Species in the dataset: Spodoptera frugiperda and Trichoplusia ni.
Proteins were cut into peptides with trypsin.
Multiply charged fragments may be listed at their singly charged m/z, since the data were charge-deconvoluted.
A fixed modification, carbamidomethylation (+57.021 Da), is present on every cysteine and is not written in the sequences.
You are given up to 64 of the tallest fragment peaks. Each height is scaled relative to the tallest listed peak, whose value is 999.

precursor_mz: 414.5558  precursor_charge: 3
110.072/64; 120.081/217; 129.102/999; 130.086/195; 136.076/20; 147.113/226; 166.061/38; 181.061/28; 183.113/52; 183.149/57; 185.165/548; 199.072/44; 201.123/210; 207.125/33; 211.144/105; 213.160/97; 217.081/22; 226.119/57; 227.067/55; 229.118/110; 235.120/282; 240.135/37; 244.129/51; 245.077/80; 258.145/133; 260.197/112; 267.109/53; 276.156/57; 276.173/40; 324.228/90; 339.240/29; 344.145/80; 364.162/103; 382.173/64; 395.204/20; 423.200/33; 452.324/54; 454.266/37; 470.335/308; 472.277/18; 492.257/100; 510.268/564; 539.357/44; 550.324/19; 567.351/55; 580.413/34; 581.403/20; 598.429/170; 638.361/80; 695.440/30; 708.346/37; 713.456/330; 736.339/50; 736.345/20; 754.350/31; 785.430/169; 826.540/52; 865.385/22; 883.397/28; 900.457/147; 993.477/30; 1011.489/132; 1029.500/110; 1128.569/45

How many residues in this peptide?
It has 10 residues.

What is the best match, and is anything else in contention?
LVEDFKPHEK
Assignment confidence: firm, 99%
Alternatives: nothing close

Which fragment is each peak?
147.113 [y1]; 276.156 [y2]; 510.268 [y4]; 638.361 [y5]; 785.430 [y6]; 900.457 [y7]; 1029.500 [y8]; 1128.569 [y9]; 213.160 [b2]; 129.102 [y1-H2O]; 130.086 [y1-NH3]; 258.145 [y2-H2O]; 395.204 [y3-H2O]; 492.257 [y4-H2O]; 1011.489 [y8-H2O]; 185.165 [a2]; 201.123 [int(VE-CO)]; 207.125 [int(PH-CO)]; 217.081 [int(ED-CO)]; 227.067 [int(ED-H2O)]; 229.118 [int(VE)]; 235.120 [int(PH)]; 245.077 [int(ED)]; 267.109 [int(HE)]; 276.173 [int(FK)]; 344.145 [int(VED)]; 364.162 [int(PHE)]; 110.072 [imm(H)]; 120.081 [imm(F)]

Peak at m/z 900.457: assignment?
m/z 900.457 is y7: the last 7 residues (DFKPHEK), charge 1+.

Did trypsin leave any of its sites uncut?
Zero.